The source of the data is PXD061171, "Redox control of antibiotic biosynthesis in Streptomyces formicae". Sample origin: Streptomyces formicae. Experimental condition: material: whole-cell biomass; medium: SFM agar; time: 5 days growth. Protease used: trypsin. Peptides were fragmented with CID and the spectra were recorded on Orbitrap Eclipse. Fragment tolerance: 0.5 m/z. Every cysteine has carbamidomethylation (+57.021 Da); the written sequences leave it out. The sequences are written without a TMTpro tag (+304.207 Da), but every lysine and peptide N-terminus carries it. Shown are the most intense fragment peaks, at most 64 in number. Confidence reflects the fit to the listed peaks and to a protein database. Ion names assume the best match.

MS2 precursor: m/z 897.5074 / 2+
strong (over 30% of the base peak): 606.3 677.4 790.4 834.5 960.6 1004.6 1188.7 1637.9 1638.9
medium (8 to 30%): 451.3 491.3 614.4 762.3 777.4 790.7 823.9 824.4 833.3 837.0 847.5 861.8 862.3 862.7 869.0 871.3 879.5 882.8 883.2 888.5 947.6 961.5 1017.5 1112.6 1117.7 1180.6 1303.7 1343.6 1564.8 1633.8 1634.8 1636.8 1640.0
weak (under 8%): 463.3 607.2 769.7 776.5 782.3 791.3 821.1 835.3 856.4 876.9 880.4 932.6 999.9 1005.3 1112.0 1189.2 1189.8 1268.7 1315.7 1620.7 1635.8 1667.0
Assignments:
y1 +K: 451.3
y2 +Y: 614.4
y3 +Y: 777.4
y4 +G: 834.5
y5 +I: 947.6
y6 +G: 1004.6
y7 +L: 1117.7
y8 +A: 1188.7
y9 +D: 1303.7
b1 +W: 491.3
b2 +D: 606.3
b3 +A: 677.4
b4 +L: 790.4
b5 +G: 847.5
b6 +I: 960.6
b7 +G: 1017.5
b8 +Y: 1180.6
b9 +Y: 1343.6
a1: 463.3
a6: 932.6
a9: 1315.7
precursor-H2O^2: 888.5
b2 M+1: 607.2
y4 M+1: 835.3
b6 M+1: 961.5
Likeliest peptide: WDALGIGYYK
How sure: firm
Modifications: only the fixed ones
Chemical formula: C74[13C]14H130N14[15N]4O21
Theoretical neutral mass: 1793.0009 Da
Mass error: -0.4 ppm
Share of listed intensity explained: 59%
Bond coverage: 9 of 9
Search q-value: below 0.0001
Protein: beta-N-acetylhexosaminidase (KY5_2925c, A0A291Q8Z3)
Position in protein: 519-528
Measured neutral mass: 1793.000 Da
Residues whose order the peaks leave open: none